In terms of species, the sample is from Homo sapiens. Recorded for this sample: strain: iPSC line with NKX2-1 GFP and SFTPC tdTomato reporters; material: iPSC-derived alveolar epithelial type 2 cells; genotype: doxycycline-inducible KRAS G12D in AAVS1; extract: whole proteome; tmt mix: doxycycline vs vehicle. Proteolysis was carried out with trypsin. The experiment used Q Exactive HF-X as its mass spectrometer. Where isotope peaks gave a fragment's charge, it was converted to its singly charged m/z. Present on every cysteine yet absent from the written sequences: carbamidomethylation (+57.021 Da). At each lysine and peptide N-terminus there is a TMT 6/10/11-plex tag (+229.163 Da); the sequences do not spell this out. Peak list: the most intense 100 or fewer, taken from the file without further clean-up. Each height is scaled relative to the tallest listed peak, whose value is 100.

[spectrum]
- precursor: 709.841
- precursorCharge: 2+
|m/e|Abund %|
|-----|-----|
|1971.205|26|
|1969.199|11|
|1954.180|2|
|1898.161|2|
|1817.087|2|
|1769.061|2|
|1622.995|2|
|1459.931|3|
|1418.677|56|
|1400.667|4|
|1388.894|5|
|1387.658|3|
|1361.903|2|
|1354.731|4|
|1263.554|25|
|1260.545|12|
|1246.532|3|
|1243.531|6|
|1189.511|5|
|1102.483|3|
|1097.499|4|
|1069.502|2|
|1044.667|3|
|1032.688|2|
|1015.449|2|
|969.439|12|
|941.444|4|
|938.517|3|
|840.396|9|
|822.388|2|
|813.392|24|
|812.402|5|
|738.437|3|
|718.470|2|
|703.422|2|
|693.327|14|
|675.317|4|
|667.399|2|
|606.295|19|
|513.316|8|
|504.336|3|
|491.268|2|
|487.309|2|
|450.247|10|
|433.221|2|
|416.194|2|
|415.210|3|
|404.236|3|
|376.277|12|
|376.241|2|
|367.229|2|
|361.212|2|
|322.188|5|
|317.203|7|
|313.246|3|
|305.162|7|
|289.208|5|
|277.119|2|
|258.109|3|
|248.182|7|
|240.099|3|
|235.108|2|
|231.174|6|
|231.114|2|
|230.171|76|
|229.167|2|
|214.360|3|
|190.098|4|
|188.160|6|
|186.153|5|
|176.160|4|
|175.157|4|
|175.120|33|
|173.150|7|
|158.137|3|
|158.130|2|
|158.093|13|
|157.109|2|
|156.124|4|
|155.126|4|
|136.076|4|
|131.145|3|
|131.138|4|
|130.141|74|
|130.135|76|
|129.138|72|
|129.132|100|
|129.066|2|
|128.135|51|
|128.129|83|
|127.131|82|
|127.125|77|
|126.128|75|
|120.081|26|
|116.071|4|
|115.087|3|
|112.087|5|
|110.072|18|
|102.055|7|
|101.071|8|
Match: SSSDSFEQFR, 99%
Modifications: only the fixed ones
Formula: C58[13C]4H92N15[15N]O22
Explained intensity: 80%
Protein: Bromodomain-containing protein 4 (BRD4, O60885)
Species: Homo sapiens
Observed mass: 1417.667 Da
Stretches of unproven order: none
Assigned peaks:
101.071  imm. Q
102.055  imm. E
112.087  imm. R-NH3
120.081  imm. F
126.128  reporter
127.125  reporter
127.131  reporter
128.129  reporter
128.135  reporter
129.132  reporter
129.138  reporter
130.135  reporter
130.141  reporter
131.138  reporter
131.145  reporter
157.109  y1-H2O
158.093  y1-NH3
175.120  y1
230.171  tag ion
231.174  tag ion M+1
289.208  a1
305.162  y2-NH3
317.203  b1
322.188  y2
376.241  a2
404.236  b2
433.221  y3-NH3
450.247  y3
491.268  b3
606.295  b4
675.317  b5-H2O
693.327  b5
812.402  a6
813.392  y6
822.388  b6-H2O
840.396  b6
941.444  a7
969.439  b7
1015.449  y8
1069.502  a8
1097.499  b8
1102.483  y9
1418.677  p